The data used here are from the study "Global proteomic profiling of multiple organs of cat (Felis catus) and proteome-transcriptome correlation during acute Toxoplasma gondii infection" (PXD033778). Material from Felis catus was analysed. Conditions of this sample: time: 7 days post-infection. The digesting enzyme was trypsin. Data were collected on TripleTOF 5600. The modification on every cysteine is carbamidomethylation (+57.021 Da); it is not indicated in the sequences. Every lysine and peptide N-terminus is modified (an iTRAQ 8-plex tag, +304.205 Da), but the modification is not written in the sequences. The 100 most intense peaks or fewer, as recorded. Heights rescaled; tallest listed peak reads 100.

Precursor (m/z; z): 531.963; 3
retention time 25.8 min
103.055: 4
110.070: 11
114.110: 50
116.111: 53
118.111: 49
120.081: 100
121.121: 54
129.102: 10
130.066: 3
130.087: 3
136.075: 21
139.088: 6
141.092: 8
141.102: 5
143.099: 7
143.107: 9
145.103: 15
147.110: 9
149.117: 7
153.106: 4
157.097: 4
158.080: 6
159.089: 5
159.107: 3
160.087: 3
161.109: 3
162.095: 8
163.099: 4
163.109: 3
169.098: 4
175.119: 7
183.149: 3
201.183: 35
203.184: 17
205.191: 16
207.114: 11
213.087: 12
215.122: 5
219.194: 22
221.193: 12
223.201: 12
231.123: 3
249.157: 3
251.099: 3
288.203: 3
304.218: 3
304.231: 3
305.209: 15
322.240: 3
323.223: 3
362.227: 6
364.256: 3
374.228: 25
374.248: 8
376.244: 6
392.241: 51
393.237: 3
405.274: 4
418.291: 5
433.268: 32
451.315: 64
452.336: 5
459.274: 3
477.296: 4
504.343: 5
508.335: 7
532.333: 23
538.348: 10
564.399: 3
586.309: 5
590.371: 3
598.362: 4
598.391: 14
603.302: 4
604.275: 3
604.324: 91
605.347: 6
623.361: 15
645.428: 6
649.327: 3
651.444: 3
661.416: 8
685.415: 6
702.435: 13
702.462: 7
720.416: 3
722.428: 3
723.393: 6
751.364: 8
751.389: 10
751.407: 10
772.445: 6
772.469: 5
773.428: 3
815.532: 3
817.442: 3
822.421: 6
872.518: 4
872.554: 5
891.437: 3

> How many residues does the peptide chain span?
The peptide has 9 residues.

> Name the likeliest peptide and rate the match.
SPDFASSFK
Match confidence: 99%
Lower-ranked matches: none

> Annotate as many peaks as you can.
451.315 [y1], 598.391 [y2], 685.415 [y3], 772.445 [y4], 392.241 [b1], 604.324 [b3], 751.389 [b4], 822.421 [b5], 586.309 [b3-H2O], 891.437 [b6-H2O], 723.393 [a4], 305.209 [tag ion], 114.110 [reporter ion], 116.111 [reporter ion], 118.111 [reporter ion], 121.121 [reporter ion]